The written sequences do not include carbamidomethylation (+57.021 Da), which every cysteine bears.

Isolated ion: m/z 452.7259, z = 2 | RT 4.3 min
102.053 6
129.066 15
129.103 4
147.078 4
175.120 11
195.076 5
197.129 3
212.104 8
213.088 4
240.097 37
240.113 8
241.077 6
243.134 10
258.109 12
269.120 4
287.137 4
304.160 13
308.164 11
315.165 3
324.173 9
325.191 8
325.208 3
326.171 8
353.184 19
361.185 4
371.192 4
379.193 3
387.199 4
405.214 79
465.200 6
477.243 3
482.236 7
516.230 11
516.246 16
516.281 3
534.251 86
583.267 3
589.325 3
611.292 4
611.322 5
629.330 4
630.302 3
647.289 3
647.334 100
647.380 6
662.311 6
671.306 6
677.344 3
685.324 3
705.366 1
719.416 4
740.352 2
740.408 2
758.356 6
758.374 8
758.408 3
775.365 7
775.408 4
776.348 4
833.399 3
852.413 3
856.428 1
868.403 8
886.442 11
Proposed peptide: EQLETER (very high, 99%)
Modifications: none; Molecular formula: C36H61N11O16; Error: +8.3 ppm; Backbone bonds with an ion: 6 of 6; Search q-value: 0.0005; Measured neutral mass: 903.437 Da
Assigned peaks: 102.05: a1, 175.12: y1, 240.10: b2-H2O, 241.08: b2-NH3, 243.13: internal-LE, 258.11: b2, 287.14: y2-NH3, 304.16: y2, 315.17: y5-H2O²⁺, 324.17: y5²⁺, 353.18: b3-H2O, 371.19: b3, 379.19: y6-H2O²⁺, 387.20: y3-H2O, 405.21: y3, 516.25: y4-H2O, 534.25: y4, 583.27: b5-H2O, 629.33: y5-H2O, 630.30: y5-NH3, 647.33: y5, 758.37: y6-NH3, 775.41: y6

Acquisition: organism=Strongyloides stercoralis. Conditions of this sample: material: infective third-stage larvae (iL3); time: 3 days agar plate culture; extract: RapiGest SF in TEAB lysate, tryptic digest. The protease here was trypsin. The mass spectrometer used for acquisition was TripleTOF 5600.